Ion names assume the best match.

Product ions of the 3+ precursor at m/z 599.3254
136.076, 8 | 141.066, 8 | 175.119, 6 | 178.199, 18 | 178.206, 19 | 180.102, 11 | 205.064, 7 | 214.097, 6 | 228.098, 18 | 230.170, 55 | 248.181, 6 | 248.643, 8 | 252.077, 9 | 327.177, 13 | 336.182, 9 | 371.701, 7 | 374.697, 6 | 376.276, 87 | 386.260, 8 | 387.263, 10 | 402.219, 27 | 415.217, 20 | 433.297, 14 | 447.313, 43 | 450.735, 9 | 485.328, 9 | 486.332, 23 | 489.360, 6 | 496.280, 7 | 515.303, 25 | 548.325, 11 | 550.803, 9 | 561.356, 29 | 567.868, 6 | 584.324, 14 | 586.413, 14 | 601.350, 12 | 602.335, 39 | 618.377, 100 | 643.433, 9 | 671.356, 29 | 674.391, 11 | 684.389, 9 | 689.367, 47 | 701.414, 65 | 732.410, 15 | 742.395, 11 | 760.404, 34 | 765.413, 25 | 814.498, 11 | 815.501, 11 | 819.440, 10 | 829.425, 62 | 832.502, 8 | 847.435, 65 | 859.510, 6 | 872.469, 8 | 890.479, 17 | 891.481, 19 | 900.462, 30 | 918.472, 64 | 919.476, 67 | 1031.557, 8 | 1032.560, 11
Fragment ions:
- 618.38: y4
- 376.28: y1
- 919.48: b8 13C
- 701.41: y5-CH4SO
- 847.44: b7
- 918.47: b8
- 829.43: b7-H2O
- 230.17: tag ion
- 689.37: b5
- 447.31: y2
- 602.34: b4
- 760.40: b6
- 900.46: b8-H2O
- 671.36: b5-H2O
- 561.36: y3
- 402.22: b2
- 515.30: b3
- 765.41: y5
- 890.48: a8
- 732.41: a6
- 584.32: b4-H2O
- 601.35: y4-NH3
- 815.50: y6-CH4SO 13C
- 742.40: b6-H2O
- 814.50: y6-CH4SO
- 819.44: a7
- 1031.56: b9
- 205.06: M[+15.9949]G internal
- 374.70: y5-NH3²⁺
Best hit: [+229.1629]-GDLSSASAIM[+15.9949]GNAK[+229.1629] (99%)
Precursor mass error: -0.4 ppm | Backbone bonds with an ion: 12 of 13 | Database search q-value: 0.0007 | Neutral mass: 1794.954 Da | Specificity: one end was not made by the enzyme

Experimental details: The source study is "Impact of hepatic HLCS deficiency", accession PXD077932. Sample: Mus musculus. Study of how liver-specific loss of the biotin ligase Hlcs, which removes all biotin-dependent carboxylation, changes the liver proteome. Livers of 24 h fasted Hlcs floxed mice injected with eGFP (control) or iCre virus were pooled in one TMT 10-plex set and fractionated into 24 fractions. Experimental condition: run type: fraction series; material: liver; genotype: Hlcs floxed; time: 24 h fasted; tmt mix: eGFP-injected control and iCre-injected Hlcs liver knockout; fraction: 7. Proteolytic enzyme: trypsin. Acquired on Orbitrap Fusion Lumos with HCD.